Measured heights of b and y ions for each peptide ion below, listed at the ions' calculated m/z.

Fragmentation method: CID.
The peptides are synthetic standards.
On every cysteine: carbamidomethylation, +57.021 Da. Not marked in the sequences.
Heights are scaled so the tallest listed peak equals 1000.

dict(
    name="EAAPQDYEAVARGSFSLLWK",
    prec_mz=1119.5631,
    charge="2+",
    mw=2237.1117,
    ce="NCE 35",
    mass=[333.192,446.276,497.235,559.360,582.830,612.262,632.364,646.392,651.310,667.883,679.820,723.336,732.404,775.326,793.461,796.871,813.936,840.387,871.449,880.493,896.929,904.368,935.478,937.514,953.471,975.405,984.005,1019.523,1046.510,1055.042,1074.474,1093.615,1145.511,1164.652,1263.721,1301.612,1334.758,1358.634,1445.666,1463.801,1592.734,1626.864,1679.766,1741.891,1792.850,1869.949,1905.934,1967.002],
    rel_int=[125,125,28,125,28,69,28,56,14,28,28,28,28,42,69,83,583,56,125,56,125,56,28,125,69,111,1000,389,250,528,97,181,28,194,83,111,208,42,56,83,69,250,42,56,83,28,264,14],
    ion=["y2","y3","b5","y4","y10 2+","b6","y11 2+","y5","b12 2+","y12 2+","b13 2+","b14 2+","y13 2+","b7","y6","b15 2+","y14 2+","b16 2+","y15 2+","y7","b17 2+","b8","y16 2+","y8","b18 2+","b9","y17 2+","y18 2+","b19 2+","y19 2+","b10","y9","b11","y10","y11","b12","y12","b13","b14","y13","b15","y14","b16","y15","b17","y16","b18","y17"]
)

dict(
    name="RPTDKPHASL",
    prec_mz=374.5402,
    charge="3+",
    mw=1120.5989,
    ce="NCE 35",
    mass=[132.102,219.134,235.622,254.161,290.171,299.669,326.692,348.195,355.209,416.725,427.230,434.730,452.243,470.236,483.256,495.759,524.283,598.331],
    rel_int=[82,155,31,113,82,21,124,10,41,474,10,31,474,217,10,1000,124,21],
    ion=["y1","y2","b4 2+","b2","y3","b5 2+","y6 2+","b6 2+","b3","b7 2+","y4","y8 2+","b8 2+","b4","y9 2+","b9 2+","y5","b5"]
)

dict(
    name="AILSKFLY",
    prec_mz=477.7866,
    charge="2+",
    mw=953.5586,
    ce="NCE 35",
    mass=[182.081,185.128,285.668,295.165,298.213,385.245,387.250,442.234,513.340,570.329,657.361,660.408,770.445,773.492],
    rel_int=[470,270,20,20,90,140,90,30,10,50,280,20,960,1000],
    ion=["y1","b2","y4 2+","y2","b3","b4","b7 2+","y3","b5","y4","y5","b6","y6","b7"]
)